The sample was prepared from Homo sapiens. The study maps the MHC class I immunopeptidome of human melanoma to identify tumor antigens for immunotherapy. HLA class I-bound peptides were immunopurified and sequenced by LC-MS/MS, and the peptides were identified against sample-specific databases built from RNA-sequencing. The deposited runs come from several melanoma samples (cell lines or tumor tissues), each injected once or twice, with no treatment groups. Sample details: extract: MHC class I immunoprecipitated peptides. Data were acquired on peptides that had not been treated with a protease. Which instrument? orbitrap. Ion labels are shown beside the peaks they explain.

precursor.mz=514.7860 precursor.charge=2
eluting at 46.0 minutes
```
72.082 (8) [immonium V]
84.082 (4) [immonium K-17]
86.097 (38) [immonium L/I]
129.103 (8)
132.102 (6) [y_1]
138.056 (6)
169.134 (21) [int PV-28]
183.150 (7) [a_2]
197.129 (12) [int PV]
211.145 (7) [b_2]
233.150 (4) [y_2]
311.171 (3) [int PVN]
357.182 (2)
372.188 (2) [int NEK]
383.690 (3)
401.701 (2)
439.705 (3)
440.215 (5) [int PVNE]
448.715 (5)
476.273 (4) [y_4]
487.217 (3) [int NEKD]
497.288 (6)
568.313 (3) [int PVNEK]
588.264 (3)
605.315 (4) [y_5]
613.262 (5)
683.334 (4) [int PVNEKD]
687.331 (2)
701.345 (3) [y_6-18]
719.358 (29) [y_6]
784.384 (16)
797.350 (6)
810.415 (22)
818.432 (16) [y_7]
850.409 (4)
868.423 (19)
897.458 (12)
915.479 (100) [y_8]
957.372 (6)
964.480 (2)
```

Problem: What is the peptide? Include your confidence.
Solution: IPVNEKDTL - 99%

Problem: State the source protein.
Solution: Histone deacetylase complex subunit SAP30 (SAP30, O75446), residues 189 to 197.